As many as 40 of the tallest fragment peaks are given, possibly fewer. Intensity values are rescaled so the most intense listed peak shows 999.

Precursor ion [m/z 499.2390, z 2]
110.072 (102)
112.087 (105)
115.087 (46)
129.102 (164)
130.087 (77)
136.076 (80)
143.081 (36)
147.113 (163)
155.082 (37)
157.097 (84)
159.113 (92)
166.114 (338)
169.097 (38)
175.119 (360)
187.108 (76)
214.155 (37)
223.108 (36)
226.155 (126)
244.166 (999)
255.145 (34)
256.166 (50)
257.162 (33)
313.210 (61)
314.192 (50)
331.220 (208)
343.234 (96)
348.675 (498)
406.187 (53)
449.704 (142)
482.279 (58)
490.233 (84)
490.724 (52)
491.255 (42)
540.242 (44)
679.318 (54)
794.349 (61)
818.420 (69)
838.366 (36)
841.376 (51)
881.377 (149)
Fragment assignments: y1 +R 175.119; y2 +R 331.220; y5(2+) +SYD 348.675; y6(2+) +D 406.187; y7(2+) +S 449.704; b2 +VS 187.108; y2-18 313.210; y2-17 314.192; y5-17 679.318; y6-17 794.349; y7-17 881.377; b2-18 169.097; a2 159.113; p-18(2+) 490.233; p-17(2+) 490.724; immonium R-17 112.087; immonium Y 136.076
Matches:
1) VSDSYDRR, 0.99
Precursor error: +1.0 ppm
Matched intensity: 44%
Bonds covered: 5 of 7
Measured neutral mass: 996.463 Da
Order taken from the database: S4-D6

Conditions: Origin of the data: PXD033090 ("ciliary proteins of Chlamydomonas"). Derived from Chlamydomonas reinhardtii. Experimental condition: strain: 21gr (CC-1690, mt+); genotype: wild type; material: cilia. The proteins underwent trypsin digestion. Peptides were fragmented with HCD and the spectra were recorded on Q Exactive HF.